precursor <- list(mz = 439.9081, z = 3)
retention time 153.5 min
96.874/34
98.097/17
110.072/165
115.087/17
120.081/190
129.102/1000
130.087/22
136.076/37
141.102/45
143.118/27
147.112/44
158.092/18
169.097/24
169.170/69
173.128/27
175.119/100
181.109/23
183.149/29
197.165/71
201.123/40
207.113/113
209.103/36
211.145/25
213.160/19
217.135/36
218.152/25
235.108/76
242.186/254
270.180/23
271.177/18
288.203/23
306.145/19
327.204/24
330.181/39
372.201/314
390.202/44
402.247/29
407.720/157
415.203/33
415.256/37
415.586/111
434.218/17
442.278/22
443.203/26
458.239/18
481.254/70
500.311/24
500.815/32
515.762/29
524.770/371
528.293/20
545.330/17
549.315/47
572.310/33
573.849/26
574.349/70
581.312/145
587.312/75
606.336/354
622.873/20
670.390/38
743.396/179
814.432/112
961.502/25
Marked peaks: [(175.119, "y1 +R"), (288.203, "y2 +L"), (961.502, "y9"), (481.254, "y9^2"), (524.770, "y10^2 +S"), (270.180, "b3 +LGV"), (158.092, "y1-NH3"), (271.177, "y2-NH3"), (515.762, "y10-H2O^2"), (143.118, "a2"), (242.186, "a3")]
Leading candidate: LGVSTQASQASLR
Probability correct: 0.75
Runners-up: none in contention
Neutral mass: 1316.702 Da

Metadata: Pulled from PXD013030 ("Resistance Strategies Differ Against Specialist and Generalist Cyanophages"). Proteins extracted in 2% SDC with sonication, reduced, alkylated and digested twice with trypsin, desalted on C18 tips; label-free reverse-phase nanoLC (180 min gradient) on a Q Exactive Plus, positive mode, top-10 HCD. Experimental condition: organism: Synechococcus; treatment: cyanophage infection. Protein cleavage by trypsin. Which fragmentation method? HCD.